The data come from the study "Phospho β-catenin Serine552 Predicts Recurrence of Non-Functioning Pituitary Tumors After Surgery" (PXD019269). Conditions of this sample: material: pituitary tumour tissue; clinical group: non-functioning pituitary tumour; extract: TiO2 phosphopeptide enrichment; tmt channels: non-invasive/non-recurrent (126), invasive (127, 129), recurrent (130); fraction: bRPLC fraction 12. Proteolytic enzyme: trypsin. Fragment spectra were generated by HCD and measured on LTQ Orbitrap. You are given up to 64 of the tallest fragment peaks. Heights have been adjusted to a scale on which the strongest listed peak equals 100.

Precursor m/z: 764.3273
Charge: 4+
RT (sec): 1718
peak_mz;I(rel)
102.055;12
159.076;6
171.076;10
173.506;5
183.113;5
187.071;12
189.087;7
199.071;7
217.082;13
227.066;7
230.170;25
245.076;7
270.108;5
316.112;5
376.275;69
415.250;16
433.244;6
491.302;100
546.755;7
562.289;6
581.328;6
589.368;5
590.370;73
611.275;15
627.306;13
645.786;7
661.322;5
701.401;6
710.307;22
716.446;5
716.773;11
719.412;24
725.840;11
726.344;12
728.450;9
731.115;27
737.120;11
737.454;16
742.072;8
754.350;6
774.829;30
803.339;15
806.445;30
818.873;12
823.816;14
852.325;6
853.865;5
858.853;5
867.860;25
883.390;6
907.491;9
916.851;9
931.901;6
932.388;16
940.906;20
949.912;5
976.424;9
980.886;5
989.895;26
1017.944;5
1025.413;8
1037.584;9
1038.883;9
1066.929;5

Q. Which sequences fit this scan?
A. [+229.1629]-GQPRS[+79.9663]QEES[+79.9663]EEGEEDATSEVDK[+229.1629]
Confidence: 99%

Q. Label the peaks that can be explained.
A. 376.275 is y1 +K[+229.1629]; 491.302 is y2 +D; 590.370 is y3 +V; 719.412 is y4 +E; 806.445 is y5 +S; 907.491 is y6 +T; 415.250 is b2 +[+229.1629]-GQ; 546.755 is b7^2; 611.275 is b8^2 +E; 823.816 is b11^2 +S[+79.9663]EE; 852.325 is b12^2 +G; 916.851 is b13^2 +E; 1038.883 is b15^2 +ED; 701.401 is y4-H2O; 433.244 is b6-H3PO4^2; 562.289 is b8-H3PO4^2; 645.786 is b9-H3PO4^2; 710.307 is b10-H3PO4^2; 774.829 is b11-H3PO4^2; 803.339 is b12-H3PO4^2; 867.860 is b13-H3PO4^2; 932.388 is b14-H3PO4^2; 989.895 is b15-H3PO4^2; 1025.413 is b16-H3PO4^2; 159.076 is internal EG-CO; 171.076 is internal TS-H2O; 187.071 is internal EG; 189.087 is internal TS; 199.071 is internal SE-H2O; 217.082 is internal SE; 227.066 is internal ED-H2O; 245.076 is internal ED; 316.112 is internal EEG; 102.055 is Imm-E; 230.170 is whole tag

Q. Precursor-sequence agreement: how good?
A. m/z calculated: 764.3271. Resulting error: +0.2 ppm.

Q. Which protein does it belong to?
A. Secretogranin-1 (CHGB, P05060), residues 255 to 276.

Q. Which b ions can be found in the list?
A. b2, b7, b8, b11, b12, b13 and b15.

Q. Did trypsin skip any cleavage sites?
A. The missed-cleavage count is 1, with no cut after R4.